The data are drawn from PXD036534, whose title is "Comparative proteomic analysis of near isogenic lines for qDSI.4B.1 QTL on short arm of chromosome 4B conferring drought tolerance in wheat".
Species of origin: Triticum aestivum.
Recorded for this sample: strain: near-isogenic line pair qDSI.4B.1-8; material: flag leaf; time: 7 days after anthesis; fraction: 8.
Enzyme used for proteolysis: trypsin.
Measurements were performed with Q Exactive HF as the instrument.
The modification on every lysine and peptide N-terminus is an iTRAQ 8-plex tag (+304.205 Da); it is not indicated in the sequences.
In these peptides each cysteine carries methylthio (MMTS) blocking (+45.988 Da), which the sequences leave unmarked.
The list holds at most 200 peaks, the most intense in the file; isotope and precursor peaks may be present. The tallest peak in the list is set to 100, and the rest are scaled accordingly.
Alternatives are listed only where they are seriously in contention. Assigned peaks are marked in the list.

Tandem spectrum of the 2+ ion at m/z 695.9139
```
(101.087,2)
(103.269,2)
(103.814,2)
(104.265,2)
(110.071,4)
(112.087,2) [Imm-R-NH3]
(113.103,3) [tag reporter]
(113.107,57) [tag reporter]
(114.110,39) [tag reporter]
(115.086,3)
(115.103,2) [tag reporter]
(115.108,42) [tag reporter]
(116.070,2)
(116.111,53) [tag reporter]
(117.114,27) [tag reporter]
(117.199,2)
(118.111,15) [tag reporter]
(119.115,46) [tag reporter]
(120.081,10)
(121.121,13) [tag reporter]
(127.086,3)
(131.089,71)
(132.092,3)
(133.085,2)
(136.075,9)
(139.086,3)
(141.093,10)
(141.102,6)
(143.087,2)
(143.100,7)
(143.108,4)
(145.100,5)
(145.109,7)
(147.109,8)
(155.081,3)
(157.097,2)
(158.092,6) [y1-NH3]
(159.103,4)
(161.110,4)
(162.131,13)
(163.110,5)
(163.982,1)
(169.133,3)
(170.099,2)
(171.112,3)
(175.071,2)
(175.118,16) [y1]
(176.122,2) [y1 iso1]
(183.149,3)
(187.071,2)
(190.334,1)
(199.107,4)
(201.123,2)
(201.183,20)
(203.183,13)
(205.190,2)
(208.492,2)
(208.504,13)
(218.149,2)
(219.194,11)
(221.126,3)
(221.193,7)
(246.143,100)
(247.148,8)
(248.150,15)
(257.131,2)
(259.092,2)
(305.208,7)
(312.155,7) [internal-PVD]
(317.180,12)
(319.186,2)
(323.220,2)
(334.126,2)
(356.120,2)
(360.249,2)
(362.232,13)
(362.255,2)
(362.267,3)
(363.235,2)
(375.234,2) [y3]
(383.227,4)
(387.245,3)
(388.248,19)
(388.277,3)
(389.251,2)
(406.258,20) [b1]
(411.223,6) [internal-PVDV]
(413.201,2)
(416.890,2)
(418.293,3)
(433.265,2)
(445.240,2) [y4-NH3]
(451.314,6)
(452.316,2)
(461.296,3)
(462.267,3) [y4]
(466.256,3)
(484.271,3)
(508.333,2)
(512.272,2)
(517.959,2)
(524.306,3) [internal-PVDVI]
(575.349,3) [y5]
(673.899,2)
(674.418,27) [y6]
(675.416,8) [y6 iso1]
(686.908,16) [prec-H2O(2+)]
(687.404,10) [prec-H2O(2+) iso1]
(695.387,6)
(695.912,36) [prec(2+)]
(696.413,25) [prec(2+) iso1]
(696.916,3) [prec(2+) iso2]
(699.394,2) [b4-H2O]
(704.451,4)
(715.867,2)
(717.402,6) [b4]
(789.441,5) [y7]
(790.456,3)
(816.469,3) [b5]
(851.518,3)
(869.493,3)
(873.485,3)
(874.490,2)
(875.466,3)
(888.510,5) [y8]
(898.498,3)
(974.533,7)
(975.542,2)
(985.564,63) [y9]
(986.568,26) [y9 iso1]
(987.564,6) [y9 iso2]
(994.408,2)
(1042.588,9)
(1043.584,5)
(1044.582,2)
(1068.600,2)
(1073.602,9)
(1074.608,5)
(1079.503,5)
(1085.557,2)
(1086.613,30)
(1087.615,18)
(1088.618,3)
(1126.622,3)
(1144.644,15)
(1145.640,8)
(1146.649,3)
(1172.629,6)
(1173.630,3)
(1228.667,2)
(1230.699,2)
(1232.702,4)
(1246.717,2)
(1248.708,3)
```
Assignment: TPVDVISSLR - almost certain, 99%
Modifications: only the fixed ones
Molecular formula: C54[13C]7H107N16[15N]O19
Error: -0.1 ppm
Intensity explained: 46%
Cleavages seen: 8 of 9
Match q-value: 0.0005
Order not shown by the fragments: S8-L9